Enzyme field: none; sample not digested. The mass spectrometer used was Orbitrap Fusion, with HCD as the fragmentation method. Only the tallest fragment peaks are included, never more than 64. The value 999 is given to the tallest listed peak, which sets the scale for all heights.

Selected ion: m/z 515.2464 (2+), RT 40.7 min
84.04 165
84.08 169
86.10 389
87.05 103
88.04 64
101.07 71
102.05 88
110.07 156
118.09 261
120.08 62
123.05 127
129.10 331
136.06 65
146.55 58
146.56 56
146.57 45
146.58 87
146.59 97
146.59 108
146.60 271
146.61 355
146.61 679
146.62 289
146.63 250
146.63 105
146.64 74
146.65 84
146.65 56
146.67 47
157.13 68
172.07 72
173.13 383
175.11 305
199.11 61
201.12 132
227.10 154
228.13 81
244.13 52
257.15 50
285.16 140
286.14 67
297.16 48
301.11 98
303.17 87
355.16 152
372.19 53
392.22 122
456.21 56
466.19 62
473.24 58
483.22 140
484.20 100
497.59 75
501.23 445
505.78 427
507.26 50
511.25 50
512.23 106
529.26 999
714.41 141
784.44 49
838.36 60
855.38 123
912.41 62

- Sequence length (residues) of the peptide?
  Residues: 10.

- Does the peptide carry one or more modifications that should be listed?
  None to report.

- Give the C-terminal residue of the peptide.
  V, valine.

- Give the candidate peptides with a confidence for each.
  SLNGEPEQGV - almost certain, 99%

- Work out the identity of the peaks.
  529.26 is y5 | 501.23 is b5 | 86.10 is imm. L/I | 173.13 is a2 | 175.11 is y2 | 118.09 is y1 | 84.04 is imm. E-18 | 227.10 is internal EP | 355.16 is b4-17 | 483.22 is b5-18 | 285.16 is y3-18 | 201.12 is b2 | 855.38 is b8 | 512.23 is y5-17 | 87.05 is imm. N | 484.20 is b5-17 | 301.11 is internal NGE | 102.05 is imm. E | 303.17 is y3 | 228.13 is internal LN | 172.07 is internal NG | 101.07 is imm. Q | 286.14 is y3-17 | 912.41 is b9 | 199.11 is internal EP-28 | 838.36 is b8-17 | 473.24 is a5 | 372.19 is b4 | 511.25 is y5-18 | 297.16 is b3-18

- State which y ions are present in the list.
  y1, y2, y3 and y5.